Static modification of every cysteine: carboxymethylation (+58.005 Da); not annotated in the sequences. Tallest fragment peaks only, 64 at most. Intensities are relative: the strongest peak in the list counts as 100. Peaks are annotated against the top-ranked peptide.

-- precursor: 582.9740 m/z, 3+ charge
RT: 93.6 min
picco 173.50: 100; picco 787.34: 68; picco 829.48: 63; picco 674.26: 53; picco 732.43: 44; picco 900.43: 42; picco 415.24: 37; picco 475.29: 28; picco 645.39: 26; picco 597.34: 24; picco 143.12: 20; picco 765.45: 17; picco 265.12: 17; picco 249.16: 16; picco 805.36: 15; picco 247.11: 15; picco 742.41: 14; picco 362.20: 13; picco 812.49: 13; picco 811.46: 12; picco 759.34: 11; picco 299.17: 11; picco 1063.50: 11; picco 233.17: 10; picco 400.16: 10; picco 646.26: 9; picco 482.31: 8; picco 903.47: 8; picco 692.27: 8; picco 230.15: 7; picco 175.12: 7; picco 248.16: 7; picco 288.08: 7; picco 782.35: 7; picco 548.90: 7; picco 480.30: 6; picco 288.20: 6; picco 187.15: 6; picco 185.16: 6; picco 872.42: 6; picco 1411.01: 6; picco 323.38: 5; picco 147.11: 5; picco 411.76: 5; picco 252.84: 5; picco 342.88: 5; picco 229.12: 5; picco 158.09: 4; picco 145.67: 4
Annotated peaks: 147.11 y1 | 248.16 y2 | 362.20 y3 | 475.29 y4 | 645.39 y6 | 732.43 y7 | 829.48 y8 | 415.24 y8++ | 692.27 b5 | 230.15 y2-H2O | 811.46 y8-H2O | 674.26 b5-H2O | 787.34 b6-H2O | 900.43 b7-H2O | 265.12 a2 | 400.16 DFH internal
First choice: EYDFHLLPSGIINTK (confidence 0.99)
Mods: none
Monoisotopic mass: 1745.8988 Da
Share of listed intensity explained: 52%
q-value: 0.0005
Observed mass: 1745.900 Da

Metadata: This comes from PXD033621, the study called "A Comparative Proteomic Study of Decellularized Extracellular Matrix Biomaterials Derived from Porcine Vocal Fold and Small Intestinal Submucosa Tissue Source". The sample was sourced from Sus scrofa. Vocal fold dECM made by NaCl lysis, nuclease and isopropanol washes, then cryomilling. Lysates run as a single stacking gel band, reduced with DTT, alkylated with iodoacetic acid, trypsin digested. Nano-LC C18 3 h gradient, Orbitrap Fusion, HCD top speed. Sample conditions: material: vocal fold; treatment: decellularized. The digesting enzyme was trypsin. What were the spectra measured on? Orbitrap Fusion.